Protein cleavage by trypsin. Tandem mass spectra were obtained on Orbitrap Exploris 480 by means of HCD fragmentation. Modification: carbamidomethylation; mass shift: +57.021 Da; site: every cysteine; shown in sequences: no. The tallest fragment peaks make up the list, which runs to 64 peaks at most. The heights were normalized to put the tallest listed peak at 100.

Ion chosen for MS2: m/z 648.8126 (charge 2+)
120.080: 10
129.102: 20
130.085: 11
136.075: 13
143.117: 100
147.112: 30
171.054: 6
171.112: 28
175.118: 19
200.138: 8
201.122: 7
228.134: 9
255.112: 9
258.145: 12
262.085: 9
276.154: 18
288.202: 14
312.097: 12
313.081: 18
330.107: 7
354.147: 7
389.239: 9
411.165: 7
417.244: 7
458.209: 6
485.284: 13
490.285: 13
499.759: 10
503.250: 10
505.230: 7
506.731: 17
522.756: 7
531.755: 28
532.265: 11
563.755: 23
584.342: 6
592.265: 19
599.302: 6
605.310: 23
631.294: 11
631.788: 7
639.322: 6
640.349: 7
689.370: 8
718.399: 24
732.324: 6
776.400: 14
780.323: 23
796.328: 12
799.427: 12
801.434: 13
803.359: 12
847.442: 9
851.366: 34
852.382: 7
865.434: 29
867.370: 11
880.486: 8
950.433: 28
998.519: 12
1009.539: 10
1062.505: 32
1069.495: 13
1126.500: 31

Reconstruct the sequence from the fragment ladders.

A precursor at m/z 648.8126 with charge 2+ means a neutral mass of 1295.611 Da.

The y-ion series, read from the C-terminus, with a start of 19.018 (water plus a proton):
y1 147.112: +128.094 = K
y2 276.154: +129.042 = E
y3 389.239: +113.085 = L/I
y4 490.285: +101.046 = T
y5 605.310: +115.025 = D
y6 718.399: +113.089 = L/I
y7 865.434: +147.035 = M(+15.99)
y9 1069.495: +204.061 = possibly G + M(+15.99) (order not shown)
y10 1126.500: +57.005 = G
MH+ - last y ion: 170.12 = possibly A + V, or G + L/I (order not shown)

b ladder, starting at 1.007 for a proton, read from the N-terminus:
b2 171.112: +170.105 = possibly A + V, or G + L/I (order not shown)
b3 228.134: +57.022 = G

What the steps support is <gap 170.105>G<gap 204.061>M(ox)LDTLEK; they leave the rest open. I and L are not distinguished.

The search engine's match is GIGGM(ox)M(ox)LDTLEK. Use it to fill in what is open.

The gap of 170.105 is GI, calculated 170.106.
The gap of 204.061 is GM(ox), calculated 204.057.
Peptide mass: 1295.610 Da (calculated).

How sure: confident, 99%
Fragment matches: 129.102 y1-H2O; 130.085 y1-NH3; 143.117 a2; 147.112 y1; 171.112 b2; 200.138 a3; 228.134 b3; 258.145 y2-H2O; 262.085 int GGM(ox); 276.154 y2; 389.239 y3; 490.285 y4; 506.731 y8^2; 531.755 y10-CH4SO^2; 563.755 y10^2; 605.310 y5; 718.399 y6; 801.434 y7-CH4SO; 865.434 y7; 1062.505 y10-CH4SO; 1069.495 y9; 1126.500 y10